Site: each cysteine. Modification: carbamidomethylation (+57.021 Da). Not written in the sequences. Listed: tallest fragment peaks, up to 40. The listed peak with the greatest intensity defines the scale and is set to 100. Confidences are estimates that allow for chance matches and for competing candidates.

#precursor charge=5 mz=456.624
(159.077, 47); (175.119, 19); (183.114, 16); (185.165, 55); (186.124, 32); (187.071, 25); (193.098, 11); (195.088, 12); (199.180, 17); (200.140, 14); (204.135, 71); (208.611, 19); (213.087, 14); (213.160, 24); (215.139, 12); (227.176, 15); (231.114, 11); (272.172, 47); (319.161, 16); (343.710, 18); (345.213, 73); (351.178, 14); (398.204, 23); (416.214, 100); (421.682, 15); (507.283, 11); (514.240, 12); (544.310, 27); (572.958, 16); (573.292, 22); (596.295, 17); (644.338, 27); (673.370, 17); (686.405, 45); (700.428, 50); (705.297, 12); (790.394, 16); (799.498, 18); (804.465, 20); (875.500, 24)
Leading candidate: YGENVHYEAFGHAFIKPDGK [90%]
Elemental formula: C106H147N27O30
Theoretical neutral mass: 2278.0807 Da
Cleavages seen: 8 of 19
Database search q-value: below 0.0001
Source protein: DUF1080 domain-containing protein (pqn-52, G4SL51)
Organism: Caenorhabditis elegans
Precursor neutral mass: 2278.084 Da
Residues the ladder does not order: Y1-V5, Y7-H12, F14-I15, G19-K20
Fragment matches: y2-H2O at 186.124, a2 at 193.098, y2 at 204.135, y4^2 at 208.611, y3 at 319.161, internal-NVH at 351.178, y4-H2O at 398.204, y4 at 416.214, internal-NVHY at 514.240, y5 at 544.310, y15^3 at 572.958, y15^3 M+1 at 573.292, y14^2 at 790.394, y7 at 804.465, y8 at 875.500

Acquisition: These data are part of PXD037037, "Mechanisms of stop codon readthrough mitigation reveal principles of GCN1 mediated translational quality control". Species in the dataset: Caenorhabditis elegans and Homo sapiens. Enzyme: trypsin. Spectra were acquired by HCD fragmentation; the instrument was Q Exactive HF.